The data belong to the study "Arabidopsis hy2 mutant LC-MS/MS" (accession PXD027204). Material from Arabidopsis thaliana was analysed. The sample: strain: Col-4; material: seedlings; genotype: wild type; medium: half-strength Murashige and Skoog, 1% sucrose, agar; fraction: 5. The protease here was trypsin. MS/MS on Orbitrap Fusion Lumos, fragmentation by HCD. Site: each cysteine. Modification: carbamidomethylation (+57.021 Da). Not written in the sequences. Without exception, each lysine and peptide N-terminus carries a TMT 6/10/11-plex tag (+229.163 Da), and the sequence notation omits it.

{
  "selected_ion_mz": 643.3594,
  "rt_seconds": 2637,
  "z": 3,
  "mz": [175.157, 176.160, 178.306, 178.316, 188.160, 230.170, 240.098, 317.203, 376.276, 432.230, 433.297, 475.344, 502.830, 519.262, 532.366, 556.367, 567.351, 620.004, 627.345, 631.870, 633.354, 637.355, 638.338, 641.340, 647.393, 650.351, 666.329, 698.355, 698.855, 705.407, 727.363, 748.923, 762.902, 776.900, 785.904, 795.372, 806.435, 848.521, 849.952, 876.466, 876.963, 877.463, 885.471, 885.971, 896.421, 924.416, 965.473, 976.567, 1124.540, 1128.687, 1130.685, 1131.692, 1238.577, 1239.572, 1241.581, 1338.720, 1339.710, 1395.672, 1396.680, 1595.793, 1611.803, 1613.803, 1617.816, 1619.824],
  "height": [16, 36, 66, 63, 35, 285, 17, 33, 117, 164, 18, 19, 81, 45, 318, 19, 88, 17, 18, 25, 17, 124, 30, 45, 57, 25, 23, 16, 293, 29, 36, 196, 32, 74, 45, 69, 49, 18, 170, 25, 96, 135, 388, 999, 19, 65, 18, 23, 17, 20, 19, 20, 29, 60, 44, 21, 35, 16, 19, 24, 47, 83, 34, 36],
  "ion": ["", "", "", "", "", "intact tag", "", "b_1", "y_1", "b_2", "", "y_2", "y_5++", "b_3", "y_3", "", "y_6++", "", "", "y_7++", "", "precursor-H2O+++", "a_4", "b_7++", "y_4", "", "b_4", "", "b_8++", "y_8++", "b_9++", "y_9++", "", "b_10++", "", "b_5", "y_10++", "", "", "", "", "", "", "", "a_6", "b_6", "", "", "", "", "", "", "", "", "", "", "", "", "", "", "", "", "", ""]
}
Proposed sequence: SDSFEEKDGVK
ID confidence: 99%
Precursor error: +2.9 ppm
Explained intensity: 45%
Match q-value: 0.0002